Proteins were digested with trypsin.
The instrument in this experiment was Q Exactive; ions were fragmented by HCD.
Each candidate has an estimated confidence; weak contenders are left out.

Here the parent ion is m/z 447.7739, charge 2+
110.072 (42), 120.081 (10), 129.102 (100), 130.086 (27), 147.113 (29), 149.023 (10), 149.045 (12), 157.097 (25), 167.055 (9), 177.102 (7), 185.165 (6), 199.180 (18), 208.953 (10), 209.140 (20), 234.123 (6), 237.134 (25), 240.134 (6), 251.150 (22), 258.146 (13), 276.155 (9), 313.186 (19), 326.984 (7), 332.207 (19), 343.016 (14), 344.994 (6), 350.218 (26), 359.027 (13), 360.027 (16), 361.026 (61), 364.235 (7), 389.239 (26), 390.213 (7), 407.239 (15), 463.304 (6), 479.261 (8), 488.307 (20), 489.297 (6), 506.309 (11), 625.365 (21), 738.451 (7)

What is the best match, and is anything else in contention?
(+43.01)-IIHVLEK - 0.90

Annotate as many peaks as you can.
147.113 [y1], 276.155 [y2], 389.239 [y3], 488.307 [y4], 625.365 [y5], 313.186 [y5(2+)], 738.451 [y6], 157.097 [b1], 407.239 [b3], 506.309 [b4], 130.086 [y1-17], 258.146 [y2-18], 129.102 [a1], 209.140 [HV-28 internal], 237.134 [HV internal], 251.150 [IH internal], 350.218 [IHV internal], 463.304 [IHVL internal], 479.261 [HVLE internal], 110.072 [imm(H)]

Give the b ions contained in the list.
b1, b3 and b4.

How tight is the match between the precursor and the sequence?
Theory gives m/z 447.7740; the error is then -0.2 ppm.